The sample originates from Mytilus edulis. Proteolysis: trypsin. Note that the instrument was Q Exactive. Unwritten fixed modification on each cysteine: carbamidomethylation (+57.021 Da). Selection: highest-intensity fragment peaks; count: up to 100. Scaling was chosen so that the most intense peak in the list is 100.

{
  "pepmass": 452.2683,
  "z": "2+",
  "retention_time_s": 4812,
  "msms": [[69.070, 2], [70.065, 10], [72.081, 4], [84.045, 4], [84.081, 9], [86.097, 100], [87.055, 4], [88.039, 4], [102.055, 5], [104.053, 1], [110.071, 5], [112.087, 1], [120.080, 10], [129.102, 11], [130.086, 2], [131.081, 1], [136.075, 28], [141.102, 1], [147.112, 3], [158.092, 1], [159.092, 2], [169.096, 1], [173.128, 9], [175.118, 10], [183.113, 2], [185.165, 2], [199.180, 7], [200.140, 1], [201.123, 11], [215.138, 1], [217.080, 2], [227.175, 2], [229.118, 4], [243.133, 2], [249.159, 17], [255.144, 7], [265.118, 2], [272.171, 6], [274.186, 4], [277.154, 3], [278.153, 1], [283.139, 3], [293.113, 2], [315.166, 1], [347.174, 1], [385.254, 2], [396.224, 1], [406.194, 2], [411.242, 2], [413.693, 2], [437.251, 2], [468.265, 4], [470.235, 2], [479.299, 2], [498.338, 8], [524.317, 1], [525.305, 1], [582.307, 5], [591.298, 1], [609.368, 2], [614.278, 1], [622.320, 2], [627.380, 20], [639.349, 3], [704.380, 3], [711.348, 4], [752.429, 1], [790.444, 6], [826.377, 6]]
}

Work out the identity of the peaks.
y1+ = 175.118, y2+ = 272.171, y3+ = 385.254, y4+ = 498.338, y5+ = 627.380, y6+ = 790.444, b2+ = 277.154, b3+ = 406.194, y1-NH3+ = 158.092, y2-NH3+ = 255.144, y5-H2O+ = 609.368, a2+ = 249.159, LI-CO internal = 199.180, EL-CO internal = 215.138, LI internal = 227.175, EL internal = 243.133, YE-CO internal = 265.118, YE internal = 293.113, imm(P) = 70.065, imm(E-H2O) = 84.045, imm(L/I) = 86.097, imm(E) = 102.055, imm(R-NH3) = 112.087, imm(Y) = 136.075

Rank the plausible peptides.
LYELIPR 0.99